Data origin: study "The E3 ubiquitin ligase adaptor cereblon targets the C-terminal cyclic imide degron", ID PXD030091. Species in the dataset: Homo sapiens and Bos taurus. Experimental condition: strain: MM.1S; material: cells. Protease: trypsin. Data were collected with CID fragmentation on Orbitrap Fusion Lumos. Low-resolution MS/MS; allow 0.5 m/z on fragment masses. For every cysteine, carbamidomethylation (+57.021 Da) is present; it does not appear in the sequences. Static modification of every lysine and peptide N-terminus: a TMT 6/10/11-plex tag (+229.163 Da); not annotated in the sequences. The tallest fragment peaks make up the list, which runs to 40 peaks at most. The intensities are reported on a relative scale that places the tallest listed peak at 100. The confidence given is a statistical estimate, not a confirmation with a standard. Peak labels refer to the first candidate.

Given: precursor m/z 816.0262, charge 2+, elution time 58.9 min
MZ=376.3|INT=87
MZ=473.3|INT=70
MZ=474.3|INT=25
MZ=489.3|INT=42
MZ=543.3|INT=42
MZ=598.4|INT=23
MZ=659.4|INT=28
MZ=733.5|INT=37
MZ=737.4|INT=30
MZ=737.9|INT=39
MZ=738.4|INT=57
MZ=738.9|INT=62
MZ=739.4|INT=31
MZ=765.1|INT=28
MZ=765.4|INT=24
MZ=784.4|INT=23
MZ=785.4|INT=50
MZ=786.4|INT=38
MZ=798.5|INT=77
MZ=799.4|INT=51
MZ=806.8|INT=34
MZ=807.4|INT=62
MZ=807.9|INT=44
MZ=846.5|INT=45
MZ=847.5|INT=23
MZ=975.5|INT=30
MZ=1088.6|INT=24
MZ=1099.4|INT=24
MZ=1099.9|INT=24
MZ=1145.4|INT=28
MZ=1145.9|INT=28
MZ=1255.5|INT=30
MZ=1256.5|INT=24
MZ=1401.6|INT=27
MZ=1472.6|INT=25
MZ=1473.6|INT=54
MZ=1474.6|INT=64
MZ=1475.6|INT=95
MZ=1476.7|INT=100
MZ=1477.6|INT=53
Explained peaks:
- 376.3: y(1)
- 733.5: y(2)
- 846.5: y(3)
- 975.5: y(4)
- 1088.6: y(5)
- 543.3: b(3)
- 785.4: b(5)
- 806.8: precursor-H2O^2
- 847.5: y(3) isotope
Candidate sequences:
#1 NAQLELKK	99%
Mods: only the fixed ones
Matched intensity: 22%
Cleavages seen: 5 of 7
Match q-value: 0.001
Neutral mass: 1630.038 Da
Stretches of unproven order: N1-Q3